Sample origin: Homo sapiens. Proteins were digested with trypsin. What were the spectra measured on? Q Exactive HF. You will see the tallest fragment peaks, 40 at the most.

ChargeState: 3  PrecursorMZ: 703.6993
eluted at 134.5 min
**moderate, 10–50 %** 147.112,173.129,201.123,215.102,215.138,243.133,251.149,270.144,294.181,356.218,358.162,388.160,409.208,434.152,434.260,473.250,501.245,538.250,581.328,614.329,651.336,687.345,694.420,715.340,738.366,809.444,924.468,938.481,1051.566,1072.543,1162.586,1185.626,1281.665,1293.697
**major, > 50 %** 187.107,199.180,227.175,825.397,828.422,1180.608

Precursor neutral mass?
Using (m/z − 1.00728) × 3, the mass is 2108.076 Da.

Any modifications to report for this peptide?
None to report.

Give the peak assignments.
147.112 is y1 +K; 294.181 is y2 +F; 409.208 is y3 +D; 538.250 is y4 +E; 651.336 is y5 +I; 738.366 is y6 +S; 825.397 is y7 +S; 924.468 is y8 +V; 1281.665 is y11 +PFL; 215.102 is b2 +DV; 715.340 is b6; 828.422 is b7 +I; 1072.543 is b9 +PF; 1185.626 is b10 +L; 187.107 is a2; 687.345 is a6; 173.129 is LS-CO internal; 201.123 is LS internal; 215.138 is IE-CO internal; 243.133 is IE internal; 251.149 is HI internal; 358.162 is IED internal; 388.160 is SYH internal; 501.245 is LSYH internal

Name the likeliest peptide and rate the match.
* DVLSYHIPFLVSSIEDFK	99%

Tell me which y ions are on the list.
y1, y2, y3, y4, y5, y6, y7, y8 and y11.

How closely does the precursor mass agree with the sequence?
Compared with the calculated m/z (703.7016), the error amounts to -3.3 ppm.

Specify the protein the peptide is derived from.
Nck-associated protein 1 (NCKAP1, Q9Y2A7), residues 926 to 943.